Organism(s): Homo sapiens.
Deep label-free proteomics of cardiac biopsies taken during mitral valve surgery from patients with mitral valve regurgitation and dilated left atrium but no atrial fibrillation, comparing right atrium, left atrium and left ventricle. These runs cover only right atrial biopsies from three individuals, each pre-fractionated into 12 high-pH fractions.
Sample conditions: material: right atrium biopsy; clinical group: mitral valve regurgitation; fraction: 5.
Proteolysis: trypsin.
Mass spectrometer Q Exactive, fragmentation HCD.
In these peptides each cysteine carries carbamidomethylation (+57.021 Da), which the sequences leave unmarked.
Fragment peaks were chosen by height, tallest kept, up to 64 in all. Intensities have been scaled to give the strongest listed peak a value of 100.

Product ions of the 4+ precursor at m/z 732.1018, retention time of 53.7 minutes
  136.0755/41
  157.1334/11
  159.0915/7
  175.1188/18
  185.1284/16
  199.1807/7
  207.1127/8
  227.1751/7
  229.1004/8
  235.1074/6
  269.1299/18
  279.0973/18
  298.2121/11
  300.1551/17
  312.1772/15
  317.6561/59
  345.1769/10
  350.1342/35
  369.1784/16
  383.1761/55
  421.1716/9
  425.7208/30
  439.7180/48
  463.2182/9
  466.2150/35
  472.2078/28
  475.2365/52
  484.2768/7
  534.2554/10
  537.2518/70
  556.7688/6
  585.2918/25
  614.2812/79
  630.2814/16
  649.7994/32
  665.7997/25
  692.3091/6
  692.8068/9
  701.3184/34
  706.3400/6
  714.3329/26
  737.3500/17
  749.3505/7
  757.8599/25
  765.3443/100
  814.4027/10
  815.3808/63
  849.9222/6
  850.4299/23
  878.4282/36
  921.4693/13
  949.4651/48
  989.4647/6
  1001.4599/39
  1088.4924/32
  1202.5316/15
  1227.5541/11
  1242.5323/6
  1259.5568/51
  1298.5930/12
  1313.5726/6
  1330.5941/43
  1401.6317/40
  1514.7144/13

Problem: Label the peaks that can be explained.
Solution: 136.0755 (imm Y); 157.1334 (int. IA-CO); 159.0915 (imm W); 175.1188 (y1); 185.1284 (int. IA); 199.1807 (int. LL-CO); 207.1127 (int. AY-CO); 227.1751 (int. LL); 229.1004 (int. PM); 235.1074 (int. AY); 269.1299 (b5²⁺); 279.0973 (int. YD); 298.2121 (int. ALL); 300.1551 (int. DAL); 312.1772 (y2); 317.6561 (b6²⁺); 350.1342 (int. AYD); 383.1761 (b7²⁺); 421.1716 (int. AYDA); 439.7180 (b8²⁺); 463.2182 (int. IAYD); 466.2150 (b4); 472.2078 (y3); 475.2365 (b9²⁺); 537.2518 (b5); 556.7688 (b10²⁺); 585.2918 (y4); 614.2812 (b11²⁺); 630.2814 (y10²⁺); 649.7994 (b12²⁺); 665.7997 (y11²⁺); 692.3091 (y12-H2O²⁺); 692.8068 (y12-NH3²⁺); 701.3184 (y12²⁺); 706.3400 (b13²⁺); 714.3329 (y5); 737.3500 (a7); 749.3505 (y13-NH3²⁺); 757.8599 (y13²⁺); 765.3443 (b7); 814.4027 (y14²⁺); 815.3808 (y6); 849.9222 (y15²⁺); 850.4299 (a8); 878.4282 (b8); 921.4693 (a9); 949.4651 (b9); 1001.4599 (y7); 1088.4924 (y8); 1202.5316 (y9); 1227.5541 (b11); 1242.5323 (y10-NH3); 1259.5568 (y10); 1298.5930 (b12); 1313.5726 (y11-NH3); 1330.5941 (y11); 1401.6317 (y12); 1514.7144 (y13)

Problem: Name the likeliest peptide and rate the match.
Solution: RGHDAPMIAYDALLAAGNSWTELCHR
Match confidence: very strong
Other possibilities: none in contention